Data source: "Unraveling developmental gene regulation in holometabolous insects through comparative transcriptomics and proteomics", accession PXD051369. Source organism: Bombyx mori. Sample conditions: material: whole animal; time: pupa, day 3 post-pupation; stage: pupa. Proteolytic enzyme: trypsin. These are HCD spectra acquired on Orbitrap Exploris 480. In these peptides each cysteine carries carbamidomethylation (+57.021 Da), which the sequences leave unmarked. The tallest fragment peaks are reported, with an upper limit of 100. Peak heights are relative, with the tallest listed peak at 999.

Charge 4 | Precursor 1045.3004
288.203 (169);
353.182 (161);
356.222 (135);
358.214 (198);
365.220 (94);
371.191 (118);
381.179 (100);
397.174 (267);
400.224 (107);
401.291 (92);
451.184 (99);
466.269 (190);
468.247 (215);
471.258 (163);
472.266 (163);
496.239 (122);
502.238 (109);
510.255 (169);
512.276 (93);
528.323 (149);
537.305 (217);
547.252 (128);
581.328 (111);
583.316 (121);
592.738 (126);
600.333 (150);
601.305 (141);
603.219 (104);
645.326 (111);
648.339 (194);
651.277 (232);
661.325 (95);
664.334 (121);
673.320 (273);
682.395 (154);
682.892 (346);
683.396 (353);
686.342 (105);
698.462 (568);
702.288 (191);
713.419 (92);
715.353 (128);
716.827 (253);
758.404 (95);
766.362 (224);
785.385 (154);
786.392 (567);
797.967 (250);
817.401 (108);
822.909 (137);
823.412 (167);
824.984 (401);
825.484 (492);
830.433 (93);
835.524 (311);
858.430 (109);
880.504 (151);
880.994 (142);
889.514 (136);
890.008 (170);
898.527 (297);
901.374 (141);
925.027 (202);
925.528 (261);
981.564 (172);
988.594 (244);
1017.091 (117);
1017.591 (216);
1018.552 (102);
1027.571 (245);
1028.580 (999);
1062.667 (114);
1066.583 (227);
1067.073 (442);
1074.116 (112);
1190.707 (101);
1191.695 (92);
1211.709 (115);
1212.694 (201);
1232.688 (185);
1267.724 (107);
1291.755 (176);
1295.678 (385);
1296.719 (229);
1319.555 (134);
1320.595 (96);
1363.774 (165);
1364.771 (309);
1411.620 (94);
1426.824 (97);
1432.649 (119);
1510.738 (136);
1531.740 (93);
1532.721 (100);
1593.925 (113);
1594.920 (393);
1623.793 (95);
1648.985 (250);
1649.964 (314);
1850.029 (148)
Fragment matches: 288.20 y2 +IR, 401.29 y3 +I, 698.46 y6 +PTV, 835.52 y7 +H, 1062.67 y9 +NI, 1190.71 y10 +Q, 1291.76 y11 +T, 1648.99 y14 +PFL, 824.98 y14(2+), 889.51 y15(2+) +E, 925.03 y16(2+) +A, 981.56 y17(2+) +I, 1017.09 y18(2+) +A, 1267.72 y23(2+), 603.22 b5, 702.29 b6 +V, 1319.56 b13, 1432.65 b14 +I, 1531.74 b15 +V, 880.50 y15-H2O(2+), 880.99 y15-NH3(2+), 1364.77 y25-H2O(2+), 358.21 int. PFL, 371.19 int. LAGE, 825.48 y14(2+) isotope, 925.53 y16(2+) isotope, 1017.59 y18(2+) isotope
Hits:
1. TQDEEVGDGTTSVIVLAGEMLAIAEPFLTQNIHPTVIIR (0.90)
Molecular formula: C184H301N47O61S | Cleavages seen: 18 of 38 | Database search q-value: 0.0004 | Protein's organism: Bombyx mori | Measured neutral mass: 4177.172 Da